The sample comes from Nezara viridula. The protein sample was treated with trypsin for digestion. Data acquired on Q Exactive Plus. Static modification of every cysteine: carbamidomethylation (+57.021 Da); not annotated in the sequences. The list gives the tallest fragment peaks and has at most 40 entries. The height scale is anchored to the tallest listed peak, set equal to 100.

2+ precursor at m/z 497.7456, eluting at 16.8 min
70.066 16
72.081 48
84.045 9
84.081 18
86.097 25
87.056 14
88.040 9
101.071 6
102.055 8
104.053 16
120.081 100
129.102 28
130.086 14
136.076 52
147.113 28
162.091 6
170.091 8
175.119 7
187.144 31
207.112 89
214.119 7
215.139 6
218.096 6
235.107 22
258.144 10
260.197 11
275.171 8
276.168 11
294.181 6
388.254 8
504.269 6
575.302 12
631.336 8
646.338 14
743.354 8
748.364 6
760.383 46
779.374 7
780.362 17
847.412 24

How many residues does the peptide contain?
9 amino acid residues.

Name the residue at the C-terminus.
K, lysine.

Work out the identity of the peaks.
147.113	y1 +K
260.197	y2 +I
504.269	y4 +ED
575.302	y5 +A
646.338	y6 +A
760.383	y7 +N
235.107	b2 +AY
129.102	y1-H2O
130.086	y1-NH3
743.354	y7-NH3
207.112	a2
84.045	E-H2O immonium
84.081	K-NH3 immonium
86.097	L/I immonium
87.056	N immonium
88.040	D immonium
102.055	E immonium
136.076	Y immonium

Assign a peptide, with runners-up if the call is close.
AYNAAEDIK
Match probability: 99%